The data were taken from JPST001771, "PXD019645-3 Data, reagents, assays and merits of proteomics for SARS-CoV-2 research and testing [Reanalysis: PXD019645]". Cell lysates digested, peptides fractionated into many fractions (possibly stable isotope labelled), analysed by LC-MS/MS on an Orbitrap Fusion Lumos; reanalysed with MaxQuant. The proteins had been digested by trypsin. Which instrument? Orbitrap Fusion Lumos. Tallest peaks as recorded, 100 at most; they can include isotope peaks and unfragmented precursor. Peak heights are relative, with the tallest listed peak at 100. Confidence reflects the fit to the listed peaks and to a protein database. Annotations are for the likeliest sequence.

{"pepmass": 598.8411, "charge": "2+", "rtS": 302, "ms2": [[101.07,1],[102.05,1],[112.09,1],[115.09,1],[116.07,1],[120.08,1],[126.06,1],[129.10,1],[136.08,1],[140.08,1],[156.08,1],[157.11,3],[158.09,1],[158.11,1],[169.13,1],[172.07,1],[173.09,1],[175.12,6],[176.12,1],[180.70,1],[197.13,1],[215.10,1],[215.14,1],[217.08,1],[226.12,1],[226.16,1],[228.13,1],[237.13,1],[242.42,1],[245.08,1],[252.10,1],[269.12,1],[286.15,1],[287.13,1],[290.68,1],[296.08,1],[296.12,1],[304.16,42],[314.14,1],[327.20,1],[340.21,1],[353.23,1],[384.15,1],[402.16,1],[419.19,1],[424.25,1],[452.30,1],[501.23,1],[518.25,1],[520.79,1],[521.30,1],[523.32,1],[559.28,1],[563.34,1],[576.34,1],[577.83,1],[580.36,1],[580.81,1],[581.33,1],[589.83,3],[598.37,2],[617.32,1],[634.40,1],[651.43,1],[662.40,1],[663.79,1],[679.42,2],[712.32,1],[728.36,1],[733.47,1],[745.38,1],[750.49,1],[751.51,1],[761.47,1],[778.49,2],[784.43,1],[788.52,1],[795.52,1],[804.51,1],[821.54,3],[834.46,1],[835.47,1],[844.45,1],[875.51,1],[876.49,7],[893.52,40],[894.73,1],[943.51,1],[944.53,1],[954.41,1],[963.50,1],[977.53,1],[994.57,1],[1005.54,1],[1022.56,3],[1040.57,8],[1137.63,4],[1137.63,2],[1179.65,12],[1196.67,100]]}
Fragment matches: 175.12 is y1, 304.16 is y2, 419.19 is y3, 518.25 is y4, 617.32 is y5, 745.38 is y6, 844.45 is y7, 943.51 is y8, 1040.57 is y9, 520.79 is y9^2+, 353.23 is b3, 452.30 is b4, 580.36 is b5, 290.68 is b5^2+, 679.42 is b6, 340.21 is b6^2+, 778.49 is b7, 893.52 is b8, 1022.56 is b9, 157.11 is y1-H2O, 158.09 is y1-NH3, 286.15 is y2-H2O, 287.13 is y2-NH3, 402.16 is y3-NH3, 501.23 is y4-NH3, 237.13 is b2-NH3, 662.40 is b6-NH3, 761.47 is b7-NH3, 875.51 is b8-H2O, 876.49 is b8-NH3, 1005.54 is b9-NH3, 651.43 is a6, 750.49 is a7, 589.83 is parent-H2O^2+, 1196.67 is parent, 169.13 is internal PV-CO, 197.13 is internal PV, 215.10 is internal VD, 217.08 is internal DE-CO, 228.13 is internal VQ, 245.08 is internal DE, 327.20 is internal VVQ, 424.25 is internal PVVQ, 523.32 is internal PVVQV, 101.07 is immonium Q, 102.05 is immonium E, 112.09 is immonium R-NH3, 158.11 is y1-H2O isotope, 176.12 is y1 isotope
Match: RPVVQVVDER [0.99]
Mods: none | Theoretical neutral mass: 1195.6673 Da | Explained intensity: 86% | Cleavages seen: 9 of 9 | Precursor neutral mass: 1195.668 Da